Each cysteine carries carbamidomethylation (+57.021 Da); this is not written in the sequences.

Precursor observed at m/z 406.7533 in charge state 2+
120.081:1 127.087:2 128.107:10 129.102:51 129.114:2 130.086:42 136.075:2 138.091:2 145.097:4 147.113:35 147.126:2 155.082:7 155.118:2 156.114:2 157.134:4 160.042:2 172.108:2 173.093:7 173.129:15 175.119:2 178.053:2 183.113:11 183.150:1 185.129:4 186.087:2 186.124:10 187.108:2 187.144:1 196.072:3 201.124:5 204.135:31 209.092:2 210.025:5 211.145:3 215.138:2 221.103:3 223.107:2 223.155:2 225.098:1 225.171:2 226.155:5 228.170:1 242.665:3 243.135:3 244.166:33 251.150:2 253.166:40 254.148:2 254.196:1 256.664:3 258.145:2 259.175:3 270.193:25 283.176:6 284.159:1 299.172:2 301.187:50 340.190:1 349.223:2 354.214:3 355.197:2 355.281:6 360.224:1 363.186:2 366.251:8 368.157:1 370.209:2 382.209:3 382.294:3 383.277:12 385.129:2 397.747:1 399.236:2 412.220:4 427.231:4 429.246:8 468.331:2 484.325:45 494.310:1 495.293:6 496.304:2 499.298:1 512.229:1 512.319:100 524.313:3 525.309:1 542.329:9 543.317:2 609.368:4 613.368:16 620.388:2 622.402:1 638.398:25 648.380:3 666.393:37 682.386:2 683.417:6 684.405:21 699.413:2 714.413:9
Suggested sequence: LRLEPGK [likely, 80%]
Labelled peaks: 147.113 y1 +K, 204.135 y2 +G, 301.187 y3 +P, 543.317 y5 +LE, 699.413 y6 +R, 270.193 b2 +LR, 383.277 b3 +L, 512.319 b4 +E, 256.664 b4^2+, 609.368 b5 +P, 666.393 b6 +G, 129.102 y1-H2O, 130.086 y1-NH3, 186.124 y2-H2O, 187.108 y2-NH3, 283.176 y3-H2O, 284.159 y3-NH3, 412.220 y4-H2O, 525.309 y5-H2O, 682.386 y6-NH3, 253.166 b2-NH3, 366.251 b3-NH3, 494.310 b4-H2O, 495.293 b4-NH3, 648.380 b6-H2O, 355.281 a3, 484.325 a4, 638.398 a6, 397.747 precursor-H2O^2+, 127.087 internal PG-CO, 155.082 internal PG, 215.138 internal LE-CO, 243.135 internal LE, 399.236 internal RLE, 129.114 Imm-R

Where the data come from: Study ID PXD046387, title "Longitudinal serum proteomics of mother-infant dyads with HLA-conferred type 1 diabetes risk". The sample comes from Homo sapiens. The protease used was trypsin. Mass spectrometer: Q Exactive HF. Fragmentation method: HCD.